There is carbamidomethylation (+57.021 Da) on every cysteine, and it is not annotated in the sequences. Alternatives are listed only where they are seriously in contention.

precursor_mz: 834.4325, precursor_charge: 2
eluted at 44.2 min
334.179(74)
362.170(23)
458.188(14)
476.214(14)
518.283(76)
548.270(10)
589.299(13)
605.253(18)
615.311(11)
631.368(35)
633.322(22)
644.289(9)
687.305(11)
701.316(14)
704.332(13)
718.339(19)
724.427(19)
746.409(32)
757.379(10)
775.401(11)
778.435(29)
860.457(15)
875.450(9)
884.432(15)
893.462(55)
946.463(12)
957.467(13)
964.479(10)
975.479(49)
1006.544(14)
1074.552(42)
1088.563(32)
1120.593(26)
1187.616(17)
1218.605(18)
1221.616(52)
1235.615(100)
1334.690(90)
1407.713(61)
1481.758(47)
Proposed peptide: SVFVDNIDFLKELE (confidence 99%)
Intensity explained: 62%
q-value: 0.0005
Measured neutral mass: 1666.850 Da
Order taken from the database: S1-V2, K11-E12, L13-E14
Peaks accounted for: y4 518.283, y5 631.368, y6 778.435, y7 893.462, y8 1006.544, y9 1120.593, y10 1235.615, y11 1334.690, y12 1481.758, b3 334.179, b5 548.270, b7 775.401, b12 1407.713, y7-H2O 875.450, y10-NH3 1218.605, b7-H2O 757.379, int(FVD) 362.170, int(DNID) 458.188, int(FVDN) 476.214

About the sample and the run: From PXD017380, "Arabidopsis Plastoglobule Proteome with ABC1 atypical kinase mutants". The sample analysed here came from Arabidopsis thaliana. Experimental condition: strain: Col-0; time: 2.5 weeks growth; medium: soil, 16 hour photoperiod. Digestion: trypsin. Instrument for these spectra: Q Exactive.